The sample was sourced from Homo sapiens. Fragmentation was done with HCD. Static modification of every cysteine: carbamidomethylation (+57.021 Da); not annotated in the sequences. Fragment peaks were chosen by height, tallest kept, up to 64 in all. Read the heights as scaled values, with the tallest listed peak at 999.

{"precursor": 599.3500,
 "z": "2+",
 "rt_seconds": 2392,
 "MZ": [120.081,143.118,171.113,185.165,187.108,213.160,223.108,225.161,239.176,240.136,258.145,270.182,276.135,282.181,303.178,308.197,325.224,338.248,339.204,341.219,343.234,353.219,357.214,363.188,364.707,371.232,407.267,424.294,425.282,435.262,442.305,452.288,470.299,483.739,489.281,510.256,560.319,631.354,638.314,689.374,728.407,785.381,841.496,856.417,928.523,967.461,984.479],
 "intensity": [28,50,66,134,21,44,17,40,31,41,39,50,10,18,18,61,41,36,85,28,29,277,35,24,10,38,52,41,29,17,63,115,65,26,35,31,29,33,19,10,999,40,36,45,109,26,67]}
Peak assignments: a2 (143.118) | b2 (171.113) | internal LV-28 (185.165) | internal VS (187.108) | internal LV (213.160) | internal PAA (240.136) | internal ASV (258.145) | b3 (270.182) | internal LPA (282.181) | y3 (303.178) | b4-18 (339.204) | internal LPAA (353.219) | b4 (357.214) | y8^2 (364.707) | a5 (442.305) | b5-18 (452.288) | b5 (470.299) | y5 (489.281) | y6 (560.319) | y7 (631.354) | y8 (728.407) | y9 (841.496) | y10 (928.523)
Possible peptides:
1. GLVSLPAASVAGR 99%
Formula: C52H92N16O16
Monoisotopic mass: 1196.6877 Da
Mass error: -1.9 ppm
Intensity explained: 75%
Bond coverage: 8 of 12
Protein: Disabled homolog 2-interacting protein (DAB2IP, Q5VWQ8)
Position in protein: 292-304
Species: Homo sapiens
Order taken from the database: G1-L2, S9-V10, A11-R13